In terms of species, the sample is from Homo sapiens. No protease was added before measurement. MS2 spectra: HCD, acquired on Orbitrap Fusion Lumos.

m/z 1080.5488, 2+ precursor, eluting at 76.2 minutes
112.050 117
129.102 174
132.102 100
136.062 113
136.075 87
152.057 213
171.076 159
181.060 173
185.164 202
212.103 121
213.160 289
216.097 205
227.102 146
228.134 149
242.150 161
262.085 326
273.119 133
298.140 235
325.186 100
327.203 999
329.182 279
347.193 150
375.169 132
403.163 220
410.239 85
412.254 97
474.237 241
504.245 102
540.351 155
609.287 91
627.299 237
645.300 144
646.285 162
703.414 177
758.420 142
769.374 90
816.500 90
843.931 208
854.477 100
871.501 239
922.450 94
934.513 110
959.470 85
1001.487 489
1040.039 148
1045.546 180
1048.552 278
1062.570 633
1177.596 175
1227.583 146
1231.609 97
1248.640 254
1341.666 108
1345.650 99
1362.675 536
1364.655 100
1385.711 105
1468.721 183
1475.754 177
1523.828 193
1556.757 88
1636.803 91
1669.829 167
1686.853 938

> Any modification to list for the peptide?
Yes. Reportable: oxidation on M4.

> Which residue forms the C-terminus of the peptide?
L/I, that is, leucine or isoleucine.

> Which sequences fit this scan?
VLNM[+15.9949]PNLNADQRNGFIQSL 99%

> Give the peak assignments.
{"327.203": "b3", "1686.853": "y15", "1062.570": "y9", "1362.675": "y12", "262.085": "internal NM[+15.9949]", "213.160": "b2", "329.182": "y3-H2O", "1048.552": "parent-CH4SO(2+)", "1248.640": "y11", "474.237": "b4", "843.931": "y15(2+)", "216.097": "internal QS", "185.164": "a2", "1045.546": "y9-NH3", "1475.754": "y13", "1177.596": "y10", "1669.829": "y15-NH3", "242.150": "internal IQ", "347.193": "y3", "228.134": "internal LN", "375.169": "internal LNM[+15.9949]", "212.103": "internal PN", "934.513": "y8", "325.186": "internal PNL", "132.102": "y1", "1345.650": "y12-NH3", "1231.609": "y11-NH3", "410.239": "b4-CH4SO"}

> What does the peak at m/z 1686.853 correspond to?
The peak at m/z 1686.853 is assigned to y15, which represents the last 15 residues (PNLNADQRNGFIQSL), charge 1+.

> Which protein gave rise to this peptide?
Immunoglobulin G-binding protein A (spa, P38507, Staphylococcus aureus), residues 50 to 68.

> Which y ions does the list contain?
y1, y3, y8, y9, y10, y11, y12, y13 and y15.

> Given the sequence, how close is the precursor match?
The error is +1.7 ppm relative to the theoretical m/z of 1080.5469.